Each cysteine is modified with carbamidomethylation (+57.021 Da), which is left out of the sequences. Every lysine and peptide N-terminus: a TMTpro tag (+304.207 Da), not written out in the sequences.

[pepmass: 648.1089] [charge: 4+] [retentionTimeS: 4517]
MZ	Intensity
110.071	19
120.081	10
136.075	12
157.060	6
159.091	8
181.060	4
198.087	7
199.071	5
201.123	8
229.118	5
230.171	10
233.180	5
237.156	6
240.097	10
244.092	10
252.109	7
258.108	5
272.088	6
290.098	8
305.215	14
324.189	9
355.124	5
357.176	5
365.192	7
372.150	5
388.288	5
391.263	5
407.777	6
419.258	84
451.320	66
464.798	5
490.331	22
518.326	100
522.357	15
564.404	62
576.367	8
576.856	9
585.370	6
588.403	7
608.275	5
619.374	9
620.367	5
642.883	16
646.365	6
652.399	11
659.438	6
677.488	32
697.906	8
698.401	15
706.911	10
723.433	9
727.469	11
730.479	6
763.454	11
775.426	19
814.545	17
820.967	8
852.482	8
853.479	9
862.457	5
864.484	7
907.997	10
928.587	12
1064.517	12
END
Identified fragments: b2+ = 518.326; b1+ = 419.258; y1+ = 451.320; y2+ = 564.404; y3+ = 677.488; a2+ = 490.331; imm. H = 110.071; b4+ = 775.426; y4+ = 814.545; y8++ = 642.883; y9-NH3++ = 698.401; tag ion = 305.215; y5+ = 928.587; b7+ = 1064.517; y10++ = 763.454; int EQ-H2O = 240.097; int QD = 244.092; y13++ = 907.997; y9++ = 706.911; a3+ = 619.374; y7-NH3++ = 576.856; int SSD = 290.098; y11++ = 820.967; int VE-CO = 201.123; y9-H2O++ = 697.906; int LNH = 365.192; y12++ = 864.484; int NH = 252.109; y7++ = 585.370; y4++ = 407.777; int SSD-H2O = 272.088; int VE = 229.118; a1+ = 391.263; int EQ = 258.108; int VEQ = 357.176; b5+ = 862.457; int QDQ = 372.150; y5++ = 464.798
Assignment: NVEQSSDLQDQLNHLLK
Estimated confidence: 99%
Molecular formula: C99[13C]14H187N27[15N]4O37
Explained intensity: 77%
Cleavages seen: 14 of 16
Protein's organism: Homo sapiens
Neutral mass: 2588.406 Da
Looks chimeric with: SFIAEM[Oxidation]TIYIK, charge 3, m/z 647.38; its peaks: b3+ = 652.399; b4+ = 723.433; y3+ = 727.469; b5+ = 852.482

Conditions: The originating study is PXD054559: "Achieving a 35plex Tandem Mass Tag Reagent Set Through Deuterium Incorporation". The sample comes from Homo sapiens. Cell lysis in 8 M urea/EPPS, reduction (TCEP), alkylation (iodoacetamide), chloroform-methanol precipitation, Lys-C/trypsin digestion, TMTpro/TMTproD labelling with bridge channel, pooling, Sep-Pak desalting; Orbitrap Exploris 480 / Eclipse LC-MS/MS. Experimental condition: material: cells. Peptides were produced with trypsin as the protease. MS2 fragmentation method: HCD.